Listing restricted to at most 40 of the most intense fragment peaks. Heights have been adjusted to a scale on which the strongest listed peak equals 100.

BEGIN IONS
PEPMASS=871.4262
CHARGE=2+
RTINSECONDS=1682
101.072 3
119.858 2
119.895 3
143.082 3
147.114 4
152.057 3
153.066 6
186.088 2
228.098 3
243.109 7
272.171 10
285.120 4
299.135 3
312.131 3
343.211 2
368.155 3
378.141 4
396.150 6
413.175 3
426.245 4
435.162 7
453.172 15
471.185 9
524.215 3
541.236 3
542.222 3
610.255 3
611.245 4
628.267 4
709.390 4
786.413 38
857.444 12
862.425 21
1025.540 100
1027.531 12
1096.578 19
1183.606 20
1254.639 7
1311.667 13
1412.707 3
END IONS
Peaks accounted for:
a1: 101.072
AA internal: 143.082
b2: 186.088
b3: 243.109
y2: 272.171
b4-H2O: 312.131
y3: 343.211
b5-H2O: 413.175
b6-NH3: 471.185
b7-H2O: 541.236
b7-NH3: 542.222
b8-H2O: 628.267
y8: 786.413
y9: 857.444
precursor-H2O(2+): 862.425
y11: 1025.540
y12: 1096.578
y13: 1183.606
y14: 1254.639
y15: 1311.667
y16: 1412.707
Match: QGGSTGASAPAAPSSTAAPR - firm, 99%
Formula: C70H116N24O28; Monoisotopic mass: 1740.8391 Da; Matched intensity: 76%; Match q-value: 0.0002; Cleavage: one end was not made by the enzyme

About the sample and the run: Organism of origin: Drosophila melanogaster. Digestion of the proteins employed trypsin. Setup: Q Exactive, HCD.